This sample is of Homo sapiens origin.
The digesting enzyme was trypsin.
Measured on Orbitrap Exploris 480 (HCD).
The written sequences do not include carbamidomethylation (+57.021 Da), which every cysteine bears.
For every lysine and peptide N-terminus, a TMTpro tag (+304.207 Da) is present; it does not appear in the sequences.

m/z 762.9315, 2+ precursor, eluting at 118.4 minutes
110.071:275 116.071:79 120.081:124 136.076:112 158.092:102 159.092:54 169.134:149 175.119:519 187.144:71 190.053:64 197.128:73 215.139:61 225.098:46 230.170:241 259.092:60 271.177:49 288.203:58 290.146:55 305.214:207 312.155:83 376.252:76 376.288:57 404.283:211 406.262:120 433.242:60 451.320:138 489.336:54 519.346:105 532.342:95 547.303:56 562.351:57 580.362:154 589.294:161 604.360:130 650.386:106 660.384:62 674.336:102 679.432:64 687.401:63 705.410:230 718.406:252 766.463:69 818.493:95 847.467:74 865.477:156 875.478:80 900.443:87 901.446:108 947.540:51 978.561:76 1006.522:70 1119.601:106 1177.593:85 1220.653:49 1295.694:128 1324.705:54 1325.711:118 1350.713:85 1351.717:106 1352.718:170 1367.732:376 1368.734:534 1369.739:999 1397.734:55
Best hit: TLMNTIMQLR [confident, 99%]
Mods: only the fixed ones
Backbone bonds with an ion: 7 of 9
Measured neutral mass: 1523.848 Da
Residues the ladder does not order: N4-T5, M7-Q8
Peak annotations: 158.092 -> y1-NH3, 175.119 -> y1, 271.177 -> y2-NH3, 288.203 -> y2, 305.214 -> cleaved tag, 406.262 -> b1, 519.346 -> b2, 547.303 -> y4, 650.386 -> b3, 660.384 -> y5, 847.467 -> b5-H2O, 865.477 -> b5, 875.478 -> y7, 978.561 -> b6, 1006.522 -> y8, 1119.601 -> y9
Probably co-isolated: ALDTLEDDMTISVEK/3 at m/z 763.41, with 451.320 -> y1, 489.336 -> b2, 580.362 -> y2, 604.360 -> b3, 679.432 -> y3, 705.410 -> b4, 766.463 -> y4, 818.493 -> b5, 947.540 -> b6, 1177.593 -> b8